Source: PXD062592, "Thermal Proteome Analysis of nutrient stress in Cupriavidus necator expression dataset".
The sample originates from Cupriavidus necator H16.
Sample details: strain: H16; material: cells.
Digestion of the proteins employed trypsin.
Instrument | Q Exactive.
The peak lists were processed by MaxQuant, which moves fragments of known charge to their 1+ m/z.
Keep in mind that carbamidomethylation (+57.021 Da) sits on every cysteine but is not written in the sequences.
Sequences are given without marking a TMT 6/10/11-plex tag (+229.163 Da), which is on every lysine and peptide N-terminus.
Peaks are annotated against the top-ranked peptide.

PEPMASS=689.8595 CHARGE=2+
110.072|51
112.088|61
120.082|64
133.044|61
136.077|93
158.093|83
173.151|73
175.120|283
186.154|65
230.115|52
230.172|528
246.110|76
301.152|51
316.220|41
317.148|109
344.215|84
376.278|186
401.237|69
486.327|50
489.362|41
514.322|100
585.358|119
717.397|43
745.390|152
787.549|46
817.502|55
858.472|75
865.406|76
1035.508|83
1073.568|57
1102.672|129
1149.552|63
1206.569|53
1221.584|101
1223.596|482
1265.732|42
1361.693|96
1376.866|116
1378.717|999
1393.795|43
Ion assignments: 175.120 = y1, 865.406 = y7, 1035.508 = y9, 344.215 = b1, 401.237 = b2, 514.322 = b3, 585.358 = b4, 745.390 = b5, 858.472 = b6, 1073.568 = b8, 158.093 = y1-NH3, 316.220 = a1, 486.327 = a3, 717.397 = a5, 1378.717 = precursor, 112.088 = imm(R-NH3), 133.044 = imm(C(cam)), 230.172 = cleaved tag
Suggested sequence: NGLACLTNMR
Assignment confidence: secure
Mods: only the fixed ones; Chemical formula: C53[13C]4H100N17[15N]O17S2; Monoisotopic mass: 1377.7060 Da; Mass error: -1.1 ppm; Bond coverage: 8 of 9; Protein match: Succinate dehydrogenase iron-sulfur subunit (sdhB, Q0K8G0); Protein positions: 70-79; Taxon: Cupriavidus necator; Observed mass: 1377.704 Da